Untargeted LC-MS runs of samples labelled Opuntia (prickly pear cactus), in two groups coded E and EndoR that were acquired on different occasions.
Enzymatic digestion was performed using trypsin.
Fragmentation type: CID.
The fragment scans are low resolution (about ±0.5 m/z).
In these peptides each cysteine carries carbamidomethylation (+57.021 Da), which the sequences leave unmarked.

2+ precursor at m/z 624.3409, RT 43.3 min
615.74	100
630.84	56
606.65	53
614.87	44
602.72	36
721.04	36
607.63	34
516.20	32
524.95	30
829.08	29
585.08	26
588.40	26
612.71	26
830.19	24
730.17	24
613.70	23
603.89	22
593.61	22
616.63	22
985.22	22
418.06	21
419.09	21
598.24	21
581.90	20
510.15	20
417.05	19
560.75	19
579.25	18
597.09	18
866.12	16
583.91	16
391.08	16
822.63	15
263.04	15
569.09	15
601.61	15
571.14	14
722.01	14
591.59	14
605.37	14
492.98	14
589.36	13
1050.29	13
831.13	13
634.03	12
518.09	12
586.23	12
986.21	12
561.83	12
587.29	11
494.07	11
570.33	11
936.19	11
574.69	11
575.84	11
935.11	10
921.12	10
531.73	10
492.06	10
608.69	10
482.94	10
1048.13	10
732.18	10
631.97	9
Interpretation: YVGVVDVVNQR
Probability: 0.99
PTMs: none
Monoisotopic mass: 1246.6670 Da
Precursor error: +0.2 ppm
Intensity explained: 15%
Backbone bonds with an ion: 5 of 10
Stretches of unproven order: Y1-V2, G3-V4, D6-V7, N9-R11
Assigned peaks:
  263.04 b2
  391.08 a4
  417.05 y3
  516.20 y4
  518.09 b5
  730.17 y6
  732.18 b7
  829.08 y7
  985.22 y9
  986.21 y9 M+1